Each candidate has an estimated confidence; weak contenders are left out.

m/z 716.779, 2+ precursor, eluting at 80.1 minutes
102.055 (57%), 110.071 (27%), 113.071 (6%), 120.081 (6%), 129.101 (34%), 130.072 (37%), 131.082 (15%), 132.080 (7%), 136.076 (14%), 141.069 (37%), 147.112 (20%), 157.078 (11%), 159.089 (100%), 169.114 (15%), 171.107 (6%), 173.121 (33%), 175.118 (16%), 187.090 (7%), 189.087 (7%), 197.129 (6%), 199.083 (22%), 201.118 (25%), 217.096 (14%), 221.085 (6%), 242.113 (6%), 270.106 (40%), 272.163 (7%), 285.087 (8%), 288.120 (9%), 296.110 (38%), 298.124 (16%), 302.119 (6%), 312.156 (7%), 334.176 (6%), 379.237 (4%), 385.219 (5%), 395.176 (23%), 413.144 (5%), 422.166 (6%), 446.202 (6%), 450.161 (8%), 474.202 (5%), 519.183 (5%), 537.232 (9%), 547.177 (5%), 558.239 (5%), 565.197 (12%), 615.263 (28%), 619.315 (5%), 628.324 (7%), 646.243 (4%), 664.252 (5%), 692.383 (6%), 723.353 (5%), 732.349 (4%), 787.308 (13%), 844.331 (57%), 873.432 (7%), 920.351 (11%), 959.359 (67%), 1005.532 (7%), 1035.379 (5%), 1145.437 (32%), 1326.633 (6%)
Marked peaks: immonium E 102.055, y1-18 129.101, a2 131.082, immonium Y 136.076, y1 147.112, immonium W 159.089, b3-18 270.106, b3 288.120, y2 296.110, y3 395.176, a4 446.202, b4 474.202, y4 558.239, y5 615.263, b6 646.243, y7 787.308, y8 844.331, y9 959.359, y10 1145.437
ID: ASEWDGGDGYVC[Methylthio]K
Confidence in the match: near certain
Matched intensity: 55%
Bond coverage: 9 of 12
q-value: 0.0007
Neutral mass: 1431.543 Da
Peptide ends: one end was not made by the enzyme
Order not fixed by the main ion series: A1-E3, G7-D8

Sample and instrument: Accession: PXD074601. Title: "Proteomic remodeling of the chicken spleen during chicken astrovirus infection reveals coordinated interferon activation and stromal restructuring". Species sampled: Gallus gallus. Sample conditions: strain: specific-pathogen-free White Leghorn; material: spleen; time: 4 days post-infection. The proteins were cleaved with trypsin. Recorded on Q Exactive.